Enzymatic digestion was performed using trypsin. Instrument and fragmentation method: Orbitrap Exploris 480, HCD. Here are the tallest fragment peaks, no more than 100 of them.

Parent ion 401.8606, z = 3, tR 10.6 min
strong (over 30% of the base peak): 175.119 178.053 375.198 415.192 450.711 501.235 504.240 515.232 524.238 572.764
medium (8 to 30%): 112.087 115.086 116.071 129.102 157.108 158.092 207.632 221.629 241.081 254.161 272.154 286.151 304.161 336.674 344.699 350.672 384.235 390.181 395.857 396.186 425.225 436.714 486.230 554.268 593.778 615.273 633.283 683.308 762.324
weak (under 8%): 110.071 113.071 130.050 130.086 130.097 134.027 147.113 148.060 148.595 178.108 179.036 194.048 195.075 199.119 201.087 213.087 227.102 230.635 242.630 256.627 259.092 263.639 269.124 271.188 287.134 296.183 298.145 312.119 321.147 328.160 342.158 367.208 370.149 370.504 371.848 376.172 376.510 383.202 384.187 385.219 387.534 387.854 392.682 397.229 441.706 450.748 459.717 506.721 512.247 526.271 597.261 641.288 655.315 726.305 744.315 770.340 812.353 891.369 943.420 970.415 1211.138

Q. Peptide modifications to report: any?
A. No modification to report.

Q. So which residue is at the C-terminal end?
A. Arginine, R.

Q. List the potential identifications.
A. RREEEEAER 99%

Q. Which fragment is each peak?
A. 112.087 imm R-NH3 | 148.595 b2-NH3(2+) | 157.108 b2(2+) | 158.092 y1-NH3 | 175.119 y1 | 201.087 int EA | 221.629 b3(2+) | 241.081 int EE-H2O | 259.092 int EE | 286.151 b4(2+) | 287.134 y2-NH3 | 296.183 b2-NH3 | 304.161 y2 | 342.158 b5-NH3(2+) | 350.672 b5(2+) | 375.198 y3 | 395.857 p-H2O(3+) | 396.186 p-NH3(3+) | 415.192 b6(2+) | 425.225 b3-NH3 | 441.706 b7-H2O(2+) | 450.711 b7(2+) | 486.230 y4-H2O | 504.240 y4 | 506.721 b8-NH3(2+) | 515.232 b8(2+) | 524.238 y8(2+) | 554.268 b4-NH3 | 615.273 y5-H2O | 633.283 y5 | 683.308 b5-NH3 | 744.315 y6-H2O | 762.324 y6 | 812.353 b6-NH3 | 891.369 y7